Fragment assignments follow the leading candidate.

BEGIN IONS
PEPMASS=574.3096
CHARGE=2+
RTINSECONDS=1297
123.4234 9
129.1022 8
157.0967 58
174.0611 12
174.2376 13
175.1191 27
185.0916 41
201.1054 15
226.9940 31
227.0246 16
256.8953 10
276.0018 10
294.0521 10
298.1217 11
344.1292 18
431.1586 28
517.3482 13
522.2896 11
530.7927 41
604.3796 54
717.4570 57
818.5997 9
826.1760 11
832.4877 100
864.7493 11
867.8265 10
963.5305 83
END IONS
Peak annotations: 175.1191 (y1 +R), 517.3482 (y4 +TIK), 604.3796 (y5 +S), 717.4570 (y6 +L), 832.4877 (y7 +D), 963.5305 (y8 +M), 530.7927 (y9^2+ +P), 185.0916 (b2 +SP), 431.1586 (b4 +MD), 522.2896 (y9-NH3^2+), 298.1217 (b3-H2O), 157.0967 (a2), 344.1292 (PMD internal)
Proposed sequence: SPMDLSTIKR (almost certain)
Calculated monoisotopic mass: 1146.6067 Da
Error: -1.8 ppm
Cleavages seen: 7 of 9
Observed mass: 1146.605 Da

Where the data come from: The sample was taken from Homo sapiens. Digestion of the proteins employed trypsin. The peptide ions were fragmented by HCD; the mass spectrometer was Orbitrap Exploris 480.